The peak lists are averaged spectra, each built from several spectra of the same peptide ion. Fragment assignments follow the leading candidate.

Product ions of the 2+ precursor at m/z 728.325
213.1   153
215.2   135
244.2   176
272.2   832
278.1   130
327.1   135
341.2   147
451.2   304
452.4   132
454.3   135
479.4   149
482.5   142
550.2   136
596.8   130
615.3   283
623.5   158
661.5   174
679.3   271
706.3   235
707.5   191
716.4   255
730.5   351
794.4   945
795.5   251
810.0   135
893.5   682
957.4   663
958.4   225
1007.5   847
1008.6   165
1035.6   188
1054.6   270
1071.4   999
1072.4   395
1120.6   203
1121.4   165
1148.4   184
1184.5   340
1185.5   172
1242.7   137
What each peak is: 244.2 a3 | 272.2 b3 | 451.2 y3 | 479.4 y7²⁺ | 550.2 y4 | 679.3 y5 | 794.4 y6 | 795.5 y6+i | 957.4 y7 | 958.4 y7+i | 1071.4 y8 | 1072.4 y8+i | 1184.5 y9 | 1185.5 y9+i
Candidate: GDVLNYDEVM[+15.9949]ER, 0.99
Matched intensity: 50% | Bond coverage: 7 of 11

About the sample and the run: Sample origin: Escherichia coli. Fragmentation mode: HCD. Fragment m/z values are accurate only to about 0.5.